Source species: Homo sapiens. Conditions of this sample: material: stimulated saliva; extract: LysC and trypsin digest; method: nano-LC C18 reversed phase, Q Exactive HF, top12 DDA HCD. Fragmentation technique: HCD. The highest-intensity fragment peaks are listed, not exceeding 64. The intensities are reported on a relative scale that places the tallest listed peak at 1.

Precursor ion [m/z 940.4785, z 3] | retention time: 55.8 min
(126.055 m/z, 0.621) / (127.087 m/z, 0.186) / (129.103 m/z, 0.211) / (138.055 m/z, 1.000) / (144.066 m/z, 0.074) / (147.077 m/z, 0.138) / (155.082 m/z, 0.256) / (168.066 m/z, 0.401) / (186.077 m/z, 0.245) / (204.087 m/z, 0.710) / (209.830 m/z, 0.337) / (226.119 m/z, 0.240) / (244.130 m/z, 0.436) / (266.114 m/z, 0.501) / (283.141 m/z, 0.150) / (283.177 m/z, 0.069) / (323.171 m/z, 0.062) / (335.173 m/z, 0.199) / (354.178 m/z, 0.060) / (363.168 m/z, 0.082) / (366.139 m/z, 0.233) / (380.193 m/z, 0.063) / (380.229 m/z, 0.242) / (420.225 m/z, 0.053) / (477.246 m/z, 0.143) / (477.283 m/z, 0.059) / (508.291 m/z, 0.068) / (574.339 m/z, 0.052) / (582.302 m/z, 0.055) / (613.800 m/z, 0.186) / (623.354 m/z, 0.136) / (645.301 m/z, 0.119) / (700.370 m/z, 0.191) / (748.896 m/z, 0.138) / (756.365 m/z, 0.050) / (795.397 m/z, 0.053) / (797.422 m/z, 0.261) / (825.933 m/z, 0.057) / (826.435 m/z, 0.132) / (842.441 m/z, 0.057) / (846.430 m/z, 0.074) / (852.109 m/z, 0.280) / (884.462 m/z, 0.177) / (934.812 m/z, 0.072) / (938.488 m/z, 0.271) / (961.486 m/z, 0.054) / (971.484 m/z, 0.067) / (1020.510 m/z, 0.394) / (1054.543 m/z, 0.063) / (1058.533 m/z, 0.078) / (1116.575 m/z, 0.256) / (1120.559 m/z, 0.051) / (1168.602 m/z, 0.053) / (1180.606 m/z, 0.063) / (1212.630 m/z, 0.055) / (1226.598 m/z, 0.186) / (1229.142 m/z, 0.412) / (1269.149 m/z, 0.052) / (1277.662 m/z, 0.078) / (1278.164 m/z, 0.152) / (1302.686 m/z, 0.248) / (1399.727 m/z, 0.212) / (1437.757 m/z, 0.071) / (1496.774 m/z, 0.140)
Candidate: (-17.03)-QGPPPQGGNKPQGPPPPGKPQGPPPQGDK, 90%
Mods: cyclisation to pyroglutamate on the N-terminus
Formula: C125H191N37O38
Measured neutral mass: 2818.414 Da
Residues whose order the peaks leave open: Q1-G2, G8-K10, P11-Q12, P17-K19, P20-Q21, G22-K29
Assignments:
y8 795.397
y10 1020.510
y13 1302.686
y14 1399.727
y14++ 700.370
y15 1496.774
y15++ 748.896
y16++ 797.422
y17++ 825.933
y19++ 938.488
y23++ 1116.575
y24++ 1180.606
y25++ 1229.142
y26++ 1277.662
y26+++ 852.109
y27+++ 884.462
b3 266.114
b4 363.168
b7 645.301
b13 1226.598
b13++ 613.800
y1-H2O 129.103
y2-H2O 244.130
y26-NH3++ 1269.149
a4 335.173
prec-NH3+++ 934.812
internal-PQG 283.141
internal-PGK 283.177
internal-PPQ 323.171
internal-PPQG 380.193
internal-PPGK 380.229
internal-PPPQ 420.225
internal-PPPQG 477.246
internal-PPPGK 477.283
internal-PGKPQ 508.291
internal-PQGGNK 582.302
y26++ isotope 1278.164